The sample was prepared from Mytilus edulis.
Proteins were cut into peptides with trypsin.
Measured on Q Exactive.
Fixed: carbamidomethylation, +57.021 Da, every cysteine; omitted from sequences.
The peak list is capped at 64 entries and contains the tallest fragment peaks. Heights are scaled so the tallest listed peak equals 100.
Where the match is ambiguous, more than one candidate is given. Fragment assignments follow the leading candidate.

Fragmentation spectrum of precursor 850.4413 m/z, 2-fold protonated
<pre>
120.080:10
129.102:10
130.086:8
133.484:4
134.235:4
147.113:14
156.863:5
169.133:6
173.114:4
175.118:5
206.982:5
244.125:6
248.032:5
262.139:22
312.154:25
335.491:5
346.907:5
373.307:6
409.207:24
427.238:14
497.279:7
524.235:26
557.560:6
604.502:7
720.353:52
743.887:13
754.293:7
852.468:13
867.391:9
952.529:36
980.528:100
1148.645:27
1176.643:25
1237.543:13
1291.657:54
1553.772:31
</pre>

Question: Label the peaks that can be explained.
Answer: 120.080 -> immonium F | 129.102 -> y1-18 | 130.086 -> y1-17 | 147.113 -> y1 | 244.125 -> y2-18 | 262.139 -> y2 | 312.154 -> internal-PVD | 409.207 -> y3 | 427.238 -> b4 | 524.235 -> y4 | 720.353 -> y6 | 743.887 -> y14^2+ | 852.468 -> b9 | 952.529 -> a10 | 980.528 -> b10 | 1148.645 -> a12 | 1176.643 -> b12 | 1291.657 -> b13 | 1553.772 -> b15

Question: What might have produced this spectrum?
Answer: VNGRPGASLQPVDFDK [99%]

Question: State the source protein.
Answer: pyruvate carboxylase (MEDL_25754, A0A8S3RTJ0), residues 1029 to 1044.